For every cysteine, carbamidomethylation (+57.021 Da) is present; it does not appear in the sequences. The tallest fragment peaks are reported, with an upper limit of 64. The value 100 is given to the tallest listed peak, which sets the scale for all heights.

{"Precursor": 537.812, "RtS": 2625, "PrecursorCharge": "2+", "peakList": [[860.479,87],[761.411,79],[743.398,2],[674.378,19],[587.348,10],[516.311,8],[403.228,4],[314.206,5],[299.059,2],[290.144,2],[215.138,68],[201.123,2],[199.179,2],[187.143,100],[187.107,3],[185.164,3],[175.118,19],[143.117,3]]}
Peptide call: TLVSSALIDR
Match confidence: almost certain
Modifications: none; Cleavages seen: 8 of 9; Precursor neutral mass: 1073.609 Da
Identified fragments: y1 175.118 | y2 290.144 | y3 403.228 | y4 516.311 | y5 587.348 | y6 674.378 | y7 761.411 | y8 860.479 | b2 215.138 | b3 314.206 | y7-H2O 743.398 | a2 187.143 | VS internal 187.107

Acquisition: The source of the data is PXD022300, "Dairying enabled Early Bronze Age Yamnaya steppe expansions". Ancient dental calculus from individuals of the western Eurasian steppe, from the Eneolithic to the Late Bronze Age, was analysed by shotgun palaeoproteomics. The aim was to detect dietary milk proteins and their animal source, and to test whether dairying began at the start of the Early Bronze Age. Each run is one individual's calculus extract. Experimental condition: organism: Homo sapiens; material: dental calculus (ancient). The digesting enzyme was trypsin. Which instrument? Q Exactive HF.